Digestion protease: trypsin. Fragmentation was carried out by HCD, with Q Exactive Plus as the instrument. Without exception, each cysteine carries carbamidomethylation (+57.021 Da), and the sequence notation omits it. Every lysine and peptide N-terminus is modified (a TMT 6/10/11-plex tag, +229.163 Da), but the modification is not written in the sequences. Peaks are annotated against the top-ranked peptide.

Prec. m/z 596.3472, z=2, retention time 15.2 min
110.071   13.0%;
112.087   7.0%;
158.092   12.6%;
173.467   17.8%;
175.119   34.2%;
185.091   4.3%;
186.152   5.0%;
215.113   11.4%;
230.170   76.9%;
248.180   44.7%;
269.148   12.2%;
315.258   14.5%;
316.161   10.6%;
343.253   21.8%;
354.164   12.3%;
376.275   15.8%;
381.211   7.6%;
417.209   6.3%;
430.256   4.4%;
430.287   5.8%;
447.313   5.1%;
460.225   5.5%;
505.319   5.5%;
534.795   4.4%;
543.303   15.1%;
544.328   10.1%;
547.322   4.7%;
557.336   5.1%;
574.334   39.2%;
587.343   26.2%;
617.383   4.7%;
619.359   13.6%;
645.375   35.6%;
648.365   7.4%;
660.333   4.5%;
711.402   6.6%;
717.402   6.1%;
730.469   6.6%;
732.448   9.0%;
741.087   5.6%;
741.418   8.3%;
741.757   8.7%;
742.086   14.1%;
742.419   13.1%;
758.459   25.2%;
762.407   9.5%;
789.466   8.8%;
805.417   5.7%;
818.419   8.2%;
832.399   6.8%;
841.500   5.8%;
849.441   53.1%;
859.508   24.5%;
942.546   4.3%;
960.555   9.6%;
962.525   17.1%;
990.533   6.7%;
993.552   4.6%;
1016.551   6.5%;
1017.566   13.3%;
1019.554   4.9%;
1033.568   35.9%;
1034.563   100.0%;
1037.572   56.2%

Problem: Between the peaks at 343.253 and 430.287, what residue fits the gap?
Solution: A residue mass of 87.032, that of serine (S), matches the observed gap of 87.034.

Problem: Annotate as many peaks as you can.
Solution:
y1: 175.119
y5: 547.322
y6: 648.365
y7: 762.407
y8: 849.441
b1: 343.253
b2: 430.287
b3: 544.328
b4: 645.375
b5: 758.459
b6: 859.508
b7: 960.555
b8: 1017.566
y1-NH3: 158.092
y2-NH3: 215.113
y3-NH3: 316.161
y4-NH3: 417.209
b6-H2O: 841.500
b7-H2O: 942.546
a1: 315.258
a4: 617.383
a5: 730.469
precursor-H2O^2: 587.343
immonium R-NH3: 112.087
cleaved tag: 230.170

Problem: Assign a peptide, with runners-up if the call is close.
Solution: LSNTLTTGR
Confidence in the match: 99%
Also possible: -

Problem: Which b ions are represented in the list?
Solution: b1, b2, b3, b4, b5, b6, b7 and b8.

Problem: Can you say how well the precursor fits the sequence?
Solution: From the calculated m/z, 596.3484, an error of -2.0 ppm follows.